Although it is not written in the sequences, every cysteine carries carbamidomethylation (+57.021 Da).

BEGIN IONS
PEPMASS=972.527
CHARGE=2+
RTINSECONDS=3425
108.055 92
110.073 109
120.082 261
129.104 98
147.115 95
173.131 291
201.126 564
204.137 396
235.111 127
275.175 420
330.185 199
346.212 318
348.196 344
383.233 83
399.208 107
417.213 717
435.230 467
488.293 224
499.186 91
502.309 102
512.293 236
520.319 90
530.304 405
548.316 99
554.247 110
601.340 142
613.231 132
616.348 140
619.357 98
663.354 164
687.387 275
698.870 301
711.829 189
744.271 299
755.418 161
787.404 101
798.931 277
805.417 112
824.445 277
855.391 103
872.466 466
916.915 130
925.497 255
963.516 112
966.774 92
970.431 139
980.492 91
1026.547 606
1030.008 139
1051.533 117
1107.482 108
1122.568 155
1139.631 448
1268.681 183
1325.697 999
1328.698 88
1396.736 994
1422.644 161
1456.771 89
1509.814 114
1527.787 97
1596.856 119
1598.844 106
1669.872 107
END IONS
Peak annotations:
- y14, 1325.70
- y15, 1396.74
- b4-H2O, 417.21
- y11, 1026.55
- b2, 201.13
- b4, 435.23
- y18 2+, 872.47
- y12, 1139.63
- y3, 275.18
- b5-H2O, 530.30
- y2, 204.14
- b3, 348.20
- y4, 346.21
- y15 2+, 698.87
- a2, 173.13
- y17 2+, 798.93
- y9, 824.45
- y8, 687.39
- imm. F, 120.08
- y10, 925.50
- y6, 488.29
- b3-H2O, 330.19
- y13, 1268.68
- y14 2+, 663.35
- y16 2+, 755.42
- b6-H2O, 601.34
- y7, 616.35
- FS internal, 235.11
- y17, 1596.86
- y16, 1509.81
- prec-H2O 2+, 963.52
- b8, 805.42
- imm. H, 110.07
- b17, 1669.87
- b16, 1598.84
- b8-H2O, 787.40
- b5, 548.32
- y1-H2O, 129.10
- b6, 619.36
- b15, 1527.79
- y1, 147.12
- a5, 520.32
- b14, 1456.77
- b13, 1328.70
Peptide: SIFSIAGEITTHAQAAAAGK
ID confidence: 0.99
Modifications: none
Molecular formula: C85H138N24O28
Theoretical neutral mass: 1943.0112 Da
Share of listed intensity explained: 82%
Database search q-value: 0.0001
Source protein: Dihydrolipoamide acetyltransferase component of pyruvate dehydrogenase complex (RAK27_16750, A0AAW9K7Y3)
Protein positions: 427-446

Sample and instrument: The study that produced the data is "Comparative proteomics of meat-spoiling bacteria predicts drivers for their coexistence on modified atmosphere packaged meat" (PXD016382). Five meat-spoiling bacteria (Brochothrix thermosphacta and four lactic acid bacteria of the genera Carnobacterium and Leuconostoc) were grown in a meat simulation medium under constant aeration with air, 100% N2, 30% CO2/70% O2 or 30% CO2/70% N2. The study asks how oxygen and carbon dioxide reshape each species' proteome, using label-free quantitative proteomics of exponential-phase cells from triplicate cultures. Recorded for this sample: material: bacterial cells; medium: meat simulation medium; time: exponential growth phase. Peptides were produced with trypsin as the protease. Note that the data were acquired on Q Exactive HF-X with HCD fragmentation.